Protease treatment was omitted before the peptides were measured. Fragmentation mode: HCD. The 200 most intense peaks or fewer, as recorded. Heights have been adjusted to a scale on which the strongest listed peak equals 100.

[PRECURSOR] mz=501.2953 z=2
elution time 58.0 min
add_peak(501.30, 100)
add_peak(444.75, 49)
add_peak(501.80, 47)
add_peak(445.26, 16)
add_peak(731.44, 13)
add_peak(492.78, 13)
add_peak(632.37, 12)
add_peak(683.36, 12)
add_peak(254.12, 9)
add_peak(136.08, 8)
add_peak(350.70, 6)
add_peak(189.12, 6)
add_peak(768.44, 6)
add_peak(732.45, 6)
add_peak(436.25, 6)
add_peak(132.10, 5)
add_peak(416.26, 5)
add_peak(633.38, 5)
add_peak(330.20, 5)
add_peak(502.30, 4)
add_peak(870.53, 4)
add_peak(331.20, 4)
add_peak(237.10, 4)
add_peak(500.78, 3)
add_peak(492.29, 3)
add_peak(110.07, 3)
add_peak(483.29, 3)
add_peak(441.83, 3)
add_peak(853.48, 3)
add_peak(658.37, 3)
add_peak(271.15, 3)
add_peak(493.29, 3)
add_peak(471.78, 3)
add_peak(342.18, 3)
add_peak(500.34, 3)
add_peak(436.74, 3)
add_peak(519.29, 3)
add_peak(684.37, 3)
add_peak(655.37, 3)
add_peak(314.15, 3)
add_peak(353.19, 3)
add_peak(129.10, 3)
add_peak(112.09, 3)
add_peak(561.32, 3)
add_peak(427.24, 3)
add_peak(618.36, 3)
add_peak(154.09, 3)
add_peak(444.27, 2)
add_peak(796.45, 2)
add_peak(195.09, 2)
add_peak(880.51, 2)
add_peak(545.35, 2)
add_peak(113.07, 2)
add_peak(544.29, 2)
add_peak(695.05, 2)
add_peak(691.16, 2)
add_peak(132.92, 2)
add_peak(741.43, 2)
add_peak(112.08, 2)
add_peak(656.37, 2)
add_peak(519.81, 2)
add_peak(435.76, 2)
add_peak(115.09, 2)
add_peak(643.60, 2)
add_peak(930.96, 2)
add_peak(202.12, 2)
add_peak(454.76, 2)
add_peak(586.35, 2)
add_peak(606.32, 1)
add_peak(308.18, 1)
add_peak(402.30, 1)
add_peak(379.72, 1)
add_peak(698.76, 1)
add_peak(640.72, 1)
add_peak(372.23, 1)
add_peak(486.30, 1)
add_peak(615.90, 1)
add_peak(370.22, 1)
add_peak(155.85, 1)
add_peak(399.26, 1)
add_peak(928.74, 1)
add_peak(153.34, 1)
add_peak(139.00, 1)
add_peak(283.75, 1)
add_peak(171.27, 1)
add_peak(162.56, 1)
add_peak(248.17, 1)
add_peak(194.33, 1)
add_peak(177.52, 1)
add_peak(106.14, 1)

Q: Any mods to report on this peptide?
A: None.

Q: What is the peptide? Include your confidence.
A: NRVSSRLGL, probability 0.99

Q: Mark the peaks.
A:
y1	132.10
y2	189.12
y5	545.35
y6	632.37
y7	731.44
y8²⁺	444.27
b2	271.15
b3	370.22
b5	544.29
b6²⁺	350.70
y6-NH3²⁺	308.18
y8-NH3	870.53
y8-NH3²⁺	435.76
b2-NH3	254.12
b3-NH3	353.19
b6-NH3	683.36
b6-NH3²⁺	342.18
b7-NH3	796.45
b8-NH3	853.48
b8-NH3²⁺	427.24
parent-H2O²⁺	492.29
parent-NH3²⁺	492.78
parent²⁺	501.30
immonium R-NH3	112.09
parent²⁺ M+1	501.80
parent²⁺ M+2	502.30
y6 M+1	633.38
y7 M+1	732.45